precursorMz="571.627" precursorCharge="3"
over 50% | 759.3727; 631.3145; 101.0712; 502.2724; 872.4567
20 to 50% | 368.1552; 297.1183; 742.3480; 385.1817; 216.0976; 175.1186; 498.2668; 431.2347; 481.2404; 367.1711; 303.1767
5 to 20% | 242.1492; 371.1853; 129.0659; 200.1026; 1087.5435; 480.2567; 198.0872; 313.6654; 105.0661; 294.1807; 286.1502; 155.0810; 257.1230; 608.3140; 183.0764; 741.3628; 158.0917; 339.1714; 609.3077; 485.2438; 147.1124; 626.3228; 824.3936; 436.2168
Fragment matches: 175.1186 y1, 303.1767 y2, 431.2347 y3, 502.2724 y4, 631.3145 y5, 759.3727 y6, 872.4567 y7, 1087.5435 y9, 200.1026 b2, 385.1817 b4, 498.2668 b5, 626.3228 b6, 158.0917 y1-NH3, 485.2438 y4-NH3, 741.3628 y6-H2O, 742.3480 y6-NH3, 371.1853 y6-H2O^2, 183.0764 b2-NH3, 297.1183 b3-NH3, 367.1711 b4-H2O, 368.1552 b4-NH3, 480.2567 b5-H2O, 481.2404 b5-NH3, 824.3936 b8-NH3, 101.0712 a1, 286.1502 a3, 198.0872 int. QS-H2O, 216.0976 int. QS, 242.1492 int. LQ, 257.1230 int. QQ
Best hit: QANALQSQLQEAQQR, 99%
Mods: none; Calculated monoisotopic mass: 1711.8602 Da; Share of listed intensity explained: 88%; Cleavages seen: 11 of 14; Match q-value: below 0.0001; From protein: Aluminum tubes, isoform G (alt, Q960Y8); Protein's organism: Drosophila melanogaster

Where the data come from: The sample was sourced from Drosophila melanogaster. Digestion: trypsin. The spectra come from Q Exactive, and fragmentation was by HCD.